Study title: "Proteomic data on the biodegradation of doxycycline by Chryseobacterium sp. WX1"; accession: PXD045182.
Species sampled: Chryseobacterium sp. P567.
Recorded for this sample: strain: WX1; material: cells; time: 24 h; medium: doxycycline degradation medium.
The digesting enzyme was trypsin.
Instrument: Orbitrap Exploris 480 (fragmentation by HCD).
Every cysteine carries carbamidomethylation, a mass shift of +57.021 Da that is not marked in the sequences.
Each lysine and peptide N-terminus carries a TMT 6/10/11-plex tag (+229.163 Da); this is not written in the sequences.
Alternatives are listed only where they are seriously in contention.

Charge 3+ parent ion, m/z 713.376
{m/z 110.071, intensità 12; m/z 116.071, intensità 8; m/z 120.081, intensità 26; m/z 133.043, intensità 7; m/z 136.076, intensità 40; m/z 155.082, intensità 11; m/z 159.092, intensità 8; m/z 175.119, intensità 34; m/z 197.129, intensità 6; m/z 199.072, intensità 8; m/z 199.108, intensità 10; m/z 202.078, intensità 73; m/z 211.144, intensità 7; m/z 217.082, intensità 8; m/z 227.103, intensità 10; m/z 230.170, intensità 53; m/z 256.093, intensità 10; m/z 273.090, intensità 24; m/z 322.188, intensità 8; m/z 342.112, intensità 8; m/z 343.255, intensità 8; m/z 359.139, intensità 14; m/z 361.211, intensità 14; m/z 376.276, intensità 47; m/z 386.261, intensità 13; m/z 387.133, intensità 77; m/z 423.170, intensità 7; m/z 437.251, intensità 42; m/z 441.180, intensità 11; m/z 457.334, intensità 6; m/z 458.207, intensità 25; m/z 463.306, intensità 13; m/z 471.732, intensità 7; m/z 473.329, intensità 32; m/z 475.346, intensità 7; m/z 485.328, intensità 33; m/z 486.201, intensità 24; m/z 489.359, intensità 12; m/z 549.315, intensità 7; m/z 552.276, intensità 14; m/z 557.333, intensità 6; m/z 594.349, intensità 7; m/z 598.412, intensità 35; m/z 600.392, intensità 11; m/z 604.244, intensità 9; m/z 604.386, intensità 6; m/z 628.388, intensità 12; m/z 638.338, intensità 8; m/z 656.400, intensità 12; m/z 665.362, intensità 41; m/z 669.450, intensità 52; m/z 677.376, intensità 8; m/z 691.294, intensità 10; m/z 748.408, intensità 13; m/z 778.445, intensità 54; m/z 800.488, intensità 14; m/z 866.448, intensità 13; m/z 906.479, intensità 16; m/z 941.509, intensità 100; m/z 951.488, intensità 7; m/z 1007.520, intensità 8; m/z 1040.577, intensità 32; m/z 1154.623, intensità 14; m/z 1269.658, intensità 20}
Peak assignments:
175.12 y1 +R
322.19 y2 +F
549.32 y4 +NL
677.38 y5 +Q
748.41 y6 +A
906.48 y8 +GT
1007.52 y9 +T
386.26 b2 +GV
485.33 b3 +V
598.41 b4 +I
669.45 b5 +A
800.49 b6 +M
457.33 a3
120.08 immonium F
230.17 intact tag
Likeliest peptide: GVVIAMTDDTGTAQNLFR
P(correct): 99%
Formula: C89[13C]4H153N24[15N]O30S
Calculated mass: 2137.1040 Da
Share of listed intensity explained: 25%
Bond coverage: 12 of 17
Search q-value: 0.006
Protein match: Uncharacterized protein (EU348_17670, A0A411DRA5)
Position in protein: 414-431
Neutral mass: 2137.106 Da